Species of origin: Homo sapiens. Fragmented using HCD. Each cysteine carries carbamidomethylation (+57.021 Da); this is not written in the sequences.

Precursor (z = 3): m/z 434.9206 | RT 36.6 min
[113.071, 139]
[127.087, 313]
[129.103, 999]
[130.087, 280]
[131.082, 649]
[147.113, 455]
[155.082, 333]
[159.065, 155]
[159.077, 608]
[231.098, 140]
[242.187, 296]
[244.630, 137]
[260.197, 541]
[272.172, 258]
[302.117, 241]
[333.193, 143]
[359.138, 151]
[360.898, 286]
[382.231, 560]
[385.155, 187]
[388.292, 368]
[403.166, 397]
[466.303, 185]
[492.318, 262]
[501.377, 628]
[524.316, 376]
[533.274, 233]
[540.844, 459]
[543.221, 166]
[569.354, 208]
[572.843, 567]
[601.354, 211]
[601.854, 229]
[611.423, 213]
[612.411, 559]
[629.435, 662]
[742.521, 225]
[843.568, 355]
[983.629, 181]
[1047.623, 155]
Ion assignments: 147.113 y1 +K, 260.197 y2 +L, 388.292 y3 +K, 501.377 y4 +L, 629.435 y5 +Q, 742.521 y6 +L, 843.568 y7 +T, 1047.623 y9 +GM[Oxidation], 524.316 y9(2+), 572.843 y10(2+) +P, 382.231 y10(3+), 601.354 y11(2+) +G, 159.077 b2 +TG, 129.103 y1-18, 130.087 y1-17, 242.187 y2-18, 612.411 y5-17, 983.629 y9-64, 492.318 y9-64(2+), 540.844 y10-64(2+), 569.354 y11-64(2+), 543.221 b6-18, 131.082 a2, 127.087 int. GP-28, 155.082 int. GP, 302.117 int. PGM[Oxidation], 359.138 int. GPGM[Oxidation], 403.166 int. PGM[Oxidation]T, 601.854 y11(2+) 13C
Candidate: TGPGM[Oxidation]TLQLKLK - 0.99
Modified residues: oxidation on M5
Theoretical neutral mass: 1301.7377 Da
Intensity explained: 85%
Cleavages seen: 10 of 11
Protein's organism: Homo sapiens
Measured neutral mass: 1301.740 Da
Order taken from the database: G4-M5